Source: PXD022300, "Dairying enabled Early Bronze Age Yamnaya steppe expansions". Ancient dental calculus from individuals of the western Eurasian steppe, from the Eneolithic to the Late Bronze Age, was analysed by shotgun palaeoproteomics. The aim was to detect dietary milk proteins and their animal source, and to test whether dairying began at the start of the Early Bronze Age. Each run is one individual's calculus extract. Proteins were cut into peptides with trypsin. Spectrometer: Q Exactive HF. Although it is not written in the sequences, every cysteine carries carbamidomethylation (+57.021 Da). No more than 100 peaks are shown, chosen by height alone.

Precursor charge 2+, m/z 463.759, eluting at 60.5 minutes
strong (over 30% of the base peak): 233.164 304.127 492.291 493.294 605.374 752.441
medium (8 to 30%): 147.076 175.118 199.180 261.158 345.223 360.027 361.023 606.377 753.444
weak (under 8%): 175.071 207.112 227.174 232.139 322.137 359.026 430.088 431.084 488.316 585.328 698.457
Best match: SSFLFLGR
Probability correct: 0.99
Not ruled out: none
PTMs: none
Elemental formula: C44H67N11O11
Theoretical neutral mass: 925.5022 Da
Explained intensity: 85%
Cleavages seen: 6 of 7
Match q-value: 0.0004
Observed mass: 925.503 Da
Ions assigned: a2 (147.076), b2 (175.071), y1 (175.118), y2 (232.139), int(FL-CO) (233.164), int(FL) (261.158), b3-H2O (304.127), b3 (322.137), y3 (345.223), y4 (492.291), y4 isotope (493.294), y5 (605.374), y5 isotope (606.377), y6 (752.441), y6 isotope (753.444)